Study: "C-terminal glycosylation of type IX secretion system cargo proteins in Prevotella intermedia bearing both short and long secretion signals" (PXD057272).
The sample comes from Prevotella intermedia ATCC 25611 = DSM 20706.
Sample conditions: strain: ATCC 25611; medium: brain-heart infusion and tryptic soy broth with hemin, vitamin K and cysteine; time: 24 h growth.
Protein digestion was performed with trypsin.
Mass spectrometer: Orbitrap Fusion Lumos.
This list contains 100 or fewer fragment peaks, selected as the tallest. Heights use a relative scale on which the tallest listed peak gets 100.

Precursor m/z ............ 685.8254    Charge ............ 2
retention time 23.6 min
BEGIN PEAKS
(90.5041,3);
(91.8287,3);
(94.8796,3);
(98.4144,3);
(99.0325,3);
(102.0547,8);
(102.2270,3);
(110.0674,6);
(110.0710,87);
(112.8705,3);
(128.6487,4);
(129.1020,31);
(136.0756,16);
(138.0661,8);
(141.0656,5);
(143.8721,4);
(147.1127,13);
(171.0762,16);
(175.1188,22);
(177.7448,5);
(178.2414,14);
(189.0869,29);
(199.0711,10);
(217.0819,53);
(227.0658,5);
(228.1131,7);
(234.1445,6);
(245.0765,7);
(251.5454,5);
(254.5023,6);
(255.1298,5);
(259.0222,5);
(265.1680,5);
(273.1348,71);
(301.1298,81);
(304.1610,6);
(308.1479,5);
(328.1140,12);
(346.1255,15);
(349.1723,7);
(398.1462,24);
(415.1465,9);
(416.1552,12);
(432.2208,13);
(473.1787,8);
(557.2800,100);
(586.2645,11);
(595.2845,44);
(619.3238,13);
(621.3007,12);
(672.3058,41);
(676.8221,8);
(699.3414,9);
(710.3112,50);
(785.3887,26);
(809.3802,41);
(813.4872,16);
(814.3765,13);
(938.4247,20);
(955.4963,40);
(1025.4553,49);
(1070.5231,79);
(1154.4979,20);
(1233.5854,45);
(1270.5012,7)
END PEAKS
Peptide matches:
* HYDGLLN(deam)SGHTR	99%
Monoisotopic mass: 1369.6375 Da
Error: -0.9 ppm
Explained intensity: 53%
Backbone bonds with an ion: 8 of 11
Neutral mass: 1369.636 Da
Residues whose order the peaks leave open: S8-T11
Ion assignments: 175.1188 y1 | 557.2800 y5 | 672.3058 y6 | 785.3887 y7 | 955.4963 y9 | 1070.5231 y10 | 1233.5854 y11 | 301.1298 b2 | 416.1552 b3 | 473.1787 b4 | 586.2645 b5 | 699.3414 b6 | 814.3765 b7 | 398.1462 b3-H2O | 273.1348 a2 | 676.8221 p-H2O(2+) | 110.0710 imm. H | 136.0756 imm. Y